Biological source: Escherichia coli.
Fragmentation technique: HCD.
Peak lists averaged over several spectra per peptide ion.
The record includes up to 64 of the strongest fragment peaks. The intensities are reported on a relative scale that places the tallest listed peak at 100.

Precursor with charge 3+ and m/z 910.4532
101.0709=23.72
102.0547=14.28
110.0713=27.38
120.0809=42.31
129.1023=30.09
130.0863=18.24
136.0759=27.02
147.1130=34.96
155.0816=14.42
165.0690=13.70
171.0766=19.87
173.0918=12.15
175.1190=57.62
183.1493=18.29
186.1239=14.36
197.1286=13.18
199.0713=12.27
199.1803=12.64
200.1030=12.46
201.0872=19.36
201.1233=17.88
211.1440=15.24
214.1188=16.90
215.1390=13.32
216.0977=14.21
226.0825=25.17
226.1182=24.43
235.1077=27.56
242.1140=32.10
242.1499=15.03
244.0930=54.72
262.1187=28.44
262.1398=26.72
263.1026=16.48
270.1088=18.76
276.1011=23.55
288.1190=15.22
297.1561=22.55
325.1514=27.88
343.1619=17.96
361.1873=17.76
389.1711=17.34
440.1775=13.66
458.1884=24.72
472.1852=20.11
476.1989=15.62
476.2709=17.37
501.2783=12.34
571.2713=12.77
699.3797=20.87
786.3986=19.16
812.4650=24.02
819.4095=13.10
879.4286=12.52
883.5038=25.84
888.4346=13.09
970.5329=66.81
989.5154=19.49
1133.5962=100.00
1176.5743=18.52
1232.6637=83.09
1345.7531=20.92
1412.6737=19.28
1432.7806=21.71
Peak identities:
101.0709	Q immonium
102.0547	a1
110.0713	H immonium
120.0809	F immonium
129.1023	y1-H2O
130.0863	y1-NH3
147.1130	y1
216.0977	a2
226.0825	b2-H2O
244.0930	b2
262.1398	y2
325.1514	b3-H2O
343.1619	b3
361.1873	int(FNV)
472.1852	b4-H2O
476.2709	y4
819.4095	y7
989.5154	y9
1412.6737	y13
Plausible peptides:
1) ENVM[+15.9949]QLFNVLLGDNHGLDIDTLDK (confidence 90%)
PTMs: oxidation on M4
Calculated mass: 2728.3378 Da
Bond coverage: 8 of 23
Protein: Glycine dehydrogenase (decarboxylating) (gcvP, P33195)
Organism: Escherichia coli